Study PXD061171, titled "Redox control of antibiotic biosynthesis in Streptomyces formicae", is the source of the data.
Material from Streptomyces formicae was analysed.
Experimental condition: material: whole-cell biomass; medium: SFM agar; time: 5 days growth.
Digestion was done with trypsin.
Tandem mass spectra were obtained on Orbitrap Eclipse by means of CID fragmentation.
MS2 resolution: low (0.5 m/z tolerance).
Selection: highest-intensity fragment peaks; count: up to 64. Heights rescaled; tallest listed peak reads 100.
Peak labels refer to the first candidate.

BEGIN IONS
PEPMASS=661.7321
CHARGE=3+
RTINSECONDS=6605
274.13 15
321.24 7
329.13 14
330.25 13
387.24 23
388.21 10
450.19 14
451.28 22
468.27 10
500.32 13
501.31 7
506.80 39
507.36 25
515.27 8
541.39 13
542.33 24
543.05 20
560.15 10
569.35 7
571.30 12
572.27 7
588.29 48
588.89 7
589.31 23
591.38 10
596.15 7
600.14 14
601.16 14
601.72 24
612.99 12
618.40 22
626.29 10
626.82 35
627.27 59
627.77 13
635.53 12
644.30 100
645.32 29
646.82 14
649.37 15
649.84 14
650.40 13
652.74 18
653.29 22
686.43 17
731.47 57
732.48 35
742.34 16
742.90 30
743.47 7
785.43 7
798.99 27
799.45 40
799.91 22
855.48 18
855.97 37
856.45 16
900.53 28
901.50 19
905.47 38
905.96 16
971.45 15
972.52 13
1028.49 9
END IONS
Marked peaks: 274.13 y2 +VR | 387.24 y3 +L | 500.32 y4 +I | 571.30 y5 +A | 686.43 y6 +D | 785.43 y7 +V | 900.53 y8 +D | 971.45 y9 +A | 543.05 y10^2 +I | 627.27 y12^2 +PA | 618.40 b3 +(tmtpro)-AEL | 731.47 b4 +L | 542.33 b8^2 | 600.14 b9^2 +D | 649.37 b10^2 +V | 742.34 b12^2 +DA | 799.45 b13^2 +I | 855.97 b14^2 +L | 905.47 b15^2 +V | 569.35 y11-H2O^2 | 732.48 b4 iso1 | 901.50 y8 iso1
Top hit: (tmtpro)-AELLPAIADVDAILVR 99%
Error: +0.4 ppm; Bonds covered: 12 of 15; Protein: D-3-phosphoglycerate dehydrogenase (KY5_5674, A0A291QGG2); Protein positions: 40-55; Species: Streptomyces formicae; Residues the ladder does not order: A1-L3, P5-A6